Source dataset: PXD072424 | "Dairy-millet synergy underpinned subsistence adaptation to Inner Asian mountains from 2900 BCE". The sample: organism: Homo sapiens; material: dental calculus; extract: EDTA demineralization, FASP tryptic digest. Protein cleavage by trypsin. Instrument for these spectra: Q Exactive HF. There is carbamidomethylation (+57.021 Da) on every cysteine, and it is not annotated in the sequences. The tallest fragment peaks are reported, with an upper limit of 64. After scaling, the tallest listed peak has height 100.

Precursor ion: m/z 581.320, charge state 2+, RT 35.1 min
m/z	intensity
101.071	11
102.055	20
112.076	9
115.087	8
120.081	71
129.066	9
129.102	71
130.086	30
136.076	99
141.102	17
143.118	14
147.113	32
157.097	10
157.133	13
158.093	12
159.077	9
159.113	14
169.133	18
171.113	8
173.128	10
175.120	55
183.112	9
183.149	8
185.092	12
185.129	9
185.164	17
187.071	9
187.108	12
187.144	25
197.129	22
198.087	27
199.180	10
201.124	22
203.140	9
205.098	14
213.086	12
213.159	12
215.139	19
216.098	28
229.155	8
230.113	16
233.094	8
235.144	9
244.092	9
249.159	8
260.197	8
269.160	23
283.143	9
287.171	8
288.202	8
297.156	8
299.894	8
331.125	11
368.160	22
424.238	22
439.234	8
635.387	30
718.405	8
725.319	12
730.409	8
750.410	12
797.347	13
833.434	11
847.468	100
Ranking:
#1 AGSVPDYVVVR (99%)
Chemical formula: C52H84N14O16
Monoisotopic mass: 1160.6190 Da
Intensity explained: 34%
Cleavages seen: 6 of 10
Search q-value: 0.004
Measured neutral mass: 1160.625 Da
Identified fragments:
  101.071 a2
  129.066 b2
  136.076 imm Y
  158.093 y1-NH3
  175.120 y1
  198.087 b3-H2O
  216.098 b3
  297.156 b4-H2O
  424.238 y7^2+
  635.387 y5
  750.410 y6
  847.468 y7